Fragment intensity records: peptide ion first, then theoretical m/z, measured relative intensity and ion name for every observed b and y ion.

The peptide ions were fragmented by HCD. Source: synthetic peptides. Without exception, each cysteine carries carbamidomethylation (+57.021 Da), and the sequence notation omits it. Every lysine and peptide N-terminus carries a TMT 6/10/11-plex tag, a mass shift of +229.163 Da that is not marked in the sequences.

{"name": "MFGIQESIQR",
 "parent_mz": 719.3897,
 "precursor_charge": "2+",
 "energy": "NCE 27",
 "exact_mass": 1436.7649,
 "msms": [[175.119, 620, "y_1"], [303.178, 80, "y_2"], [361.211, 860, "b_1"], [416.262, 60, "y_3"], [503.294, 670, "y_4"], [508.279, 360, "b_2"], [565.301, 210, "b_3"], [632.336, 120, "y_5"], [678.385, 480, "b_4"], [760.395, 270, "y_6"], [806.443, 340, "b_5"], [873.479, 60, "y_7"], [930.500, 540, "y_8"], [935.486, 650, "b_6"], [1022.518, 380, "b_7"], [1077.569, 1000, "y_9"], [1135.602, 320, "b_8"], [1263.661, 320, "b_9"]]}

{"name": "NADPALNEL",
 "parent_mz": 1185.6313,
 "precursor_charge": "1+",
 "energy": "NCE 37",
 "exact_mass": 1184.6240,
 "msms": [[344.213, 220, "b_1"], [415.250, 150, "b_2"], [530.277, 1000, "b_3"], [627.330, 90, "b_4"], [656.361, 10, "y_6"], [698.367, 170, "b_5"], [811.451, 60, "b_6"], [925.494, 60, "b_7"], [1054.537, 20, "b_8"]]}

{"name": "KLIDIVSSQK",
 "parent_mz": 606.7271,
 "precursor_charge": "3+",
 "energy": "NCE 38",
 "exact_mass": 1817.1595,
 "msms": [[294.218, 60, "b_1++"], [350.760, 130, "b_2++"], [376.276, 110, "y_1"], [407.302, 100, "b_3++"], [464.815, 1000, "b_4++"], [504.334, 50, "y_2"], [521.357, 210, "b_5++"], [570.891, 120, "b_6++"], [587.428, 10, "b_1"], [591.366, 80, "y_3"], [614.407, 40, "b_7++"], [678.398, 170, "y_4"], [777.467, 50, "y_5"], [890.551, 50, "y_6"], [928.623, 30, "b_4"], [1005.578, 30, "y_7"], [1041.707, 20, "b_5"]]}

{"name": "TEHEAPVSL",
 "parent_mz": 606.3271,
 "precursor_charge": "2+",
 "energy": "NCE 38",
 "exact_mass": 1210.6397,
 "msms": [[110.071, 50, "Imm-H"], [132.102, 30, "y_1"], [219.134, 120, "y_2"], [318.202, 20, "y_3"], [331.218, 30, "b_1"], [363.685, 700, "b_4++"], [376.701, 20, "y_7++"], [399.203, 1000, "b_5++"], [415.255, 110, "y_4"], [447.730, 230, "b_6++"], [460.260, 140, "b_2"], [486.292, 10, "y_5"], [497.264, 30, "b_7++"], [540.780, 10, "b_8++"], [597.319, 140, "b_3"], [726.362, 240, "b_4"], [797.399, 270, "b_5"]]}

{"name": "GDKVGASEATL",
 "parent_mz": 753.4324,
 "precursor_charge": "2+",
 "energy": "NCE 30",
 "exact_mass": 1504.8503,
 "msms": [[233.150, 110, "y_2"], [304.187, 10, "y_3"], [402.219, 230, "b_2"], [458.287, 70, "b_5++"], [493.805, 140, "b_6++"], [537.321, 150, "b_7++"], [601.843, 820, "b_8++"], [637.361, 1000, "b_9++"], [687.885, 950, "b_10++"], [759.477, 30, "b_3"], [858.545, 30, "b_4"], [915.566, 20, "b_5"], [986.604, 40, "b_6"], [1073.635, 20, "b_7"], [1104.646, 130, "y_9"], [1202.678, 40, "b_8"], [1273.715, 30, "b_9"]]}

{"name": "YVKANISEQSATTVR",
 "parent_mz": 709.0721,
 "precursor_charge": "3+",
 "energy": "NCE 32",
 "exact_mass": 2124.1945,
 "msms": [[175.119, 667, "y_1"], [393.234, 333, "b_1"], [517.824, 1000, "b_5++"], [574.366, 667, "b_6++"], [617.882, 333, "b_7++"], [682.403, 667, "b_8++"], [746.432, 333, "b_9++"], [762.410, 333, "y_7"], [789.948, 333, "b_10++"], [866.991, 333, "y_14++"], [978.485, 667, "y_9"]]}

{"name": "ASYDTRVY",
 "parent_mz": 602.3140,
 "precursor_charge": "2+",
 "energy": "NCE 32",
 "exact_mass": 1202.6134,
 "msms": [[182.081, 30, "y_1"], [281.150, 30, "y_2"], [301.207, 60, "b_1"], [388.239, 50, "b_2"], [437.251, 10, "y_3"], [462.243, 180, "b_6++"], [511.777, 30, "b_7++"], [538.298, 920, "y_4"], [551.303, 60, "b_3"], [666.330, 1000, "b_4"], [767.377, 50, "b_5"], [816.389, 20, "y_6"], [903.421, 60, "y_7"]]}